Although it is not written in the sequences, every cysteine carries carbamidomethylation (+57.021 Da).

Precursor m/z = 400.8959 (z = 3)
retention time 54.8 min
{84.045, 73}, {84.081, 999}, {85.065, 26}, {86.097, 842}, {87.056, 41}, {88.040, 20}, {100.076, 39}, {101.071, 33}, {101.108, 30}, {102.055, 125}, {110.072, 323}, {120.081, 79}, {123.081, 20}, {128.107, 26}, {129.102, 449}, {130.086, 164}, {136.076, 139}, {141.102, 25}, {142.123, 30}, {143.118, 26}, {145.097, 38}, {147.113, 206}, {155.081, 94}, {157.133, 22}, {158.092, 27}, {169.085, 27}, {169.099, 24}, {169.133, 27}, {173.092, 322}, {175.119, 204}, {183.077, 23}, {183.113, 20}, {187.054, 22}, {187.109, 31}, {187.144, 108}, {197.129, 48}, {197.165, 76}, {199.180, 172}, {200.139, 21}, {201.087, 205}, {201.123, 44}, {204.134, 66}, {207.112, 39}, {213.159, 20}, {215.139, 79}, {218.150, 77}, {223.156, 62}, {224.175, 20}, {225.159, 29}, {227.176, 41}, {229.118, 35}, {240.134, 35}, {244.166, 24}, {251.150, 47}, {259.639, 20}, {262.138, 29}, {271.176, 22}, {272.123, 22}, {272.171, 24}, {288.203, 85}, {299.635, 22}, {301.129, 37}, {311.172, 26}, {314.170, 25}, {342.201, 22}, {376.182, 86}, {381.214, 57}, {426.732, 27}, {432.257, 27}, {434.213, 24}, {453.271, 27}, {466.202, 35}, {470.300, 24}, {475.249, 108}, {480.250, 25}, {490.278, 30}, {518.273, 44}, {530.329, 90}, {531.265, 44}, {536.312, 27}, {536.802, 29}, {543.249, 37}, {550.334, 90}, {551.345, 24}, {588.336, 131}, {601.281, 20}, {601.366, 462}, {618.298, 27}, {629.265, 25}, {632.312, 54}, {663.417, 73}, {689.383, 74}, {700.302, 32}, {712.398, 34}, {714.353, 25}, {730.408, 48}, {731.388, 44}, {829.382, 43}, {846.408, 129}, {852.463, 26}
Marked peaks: 147.113 y1, 218.150 y2, 381.214 y3, 518.273 y4, 259.639 y4++, 632.312 y5, 731.388 y6, 846.408 y7, 480.250 y8++, 470.300 b4, 129.102 y1-H2O, 130.086 y1-NH3, 200.139 y2-H2O, 201.123 y2-NH3, 714.353 y6-NH3, 829.382 y7-NH3, 224.175 b2-H2O, 225.159 b2-NH3, 169.133 b3-H2O++, 453.271 b4-NH3, 101.108 a1, 342.201 int. LID, 466.202 int. DVNH, 84.081 immonium K-NH3, 86.097 immonium L/I, 87.056 immonium N, 88.040 immonium D, 110.072 immonium H, 136.076 immonium Y
Putative peptide: KLIDVNHYAK
P(correct): 0.99
Runners-up: n/a
PTMs: none
Molecular formula: C55H89N15O15
Calculated monoisotopic mass: 1199.6663 Da
Precursor error: -0.3 ppm
Intensity explained: 48%
Backbone bonds with an ion: 8 of 9
Organism: Mus musculus
Neutral mass: 1199.666 Da
Residues whose order the peaks leave open: K1-L2

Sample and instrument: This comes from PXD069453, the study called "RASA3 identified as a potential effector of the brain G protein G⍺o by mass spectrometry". Derived from Mus musculus. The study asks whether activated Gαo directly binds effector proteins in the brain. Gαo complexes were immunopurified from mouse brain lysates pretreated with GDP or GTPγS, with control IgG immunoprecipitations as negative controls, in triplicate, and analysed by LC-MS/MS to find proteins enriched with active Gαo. Experimental condition: material: whole brain lysate immunoprecipitate; treatment: anti-Gαo IP, GDP; dose: 100 µM nucleotide; extract: gel plug in-gel tryptic digest. Protease: trypsin. Instrument: Q Exactive Plus; fragmentation: HCD.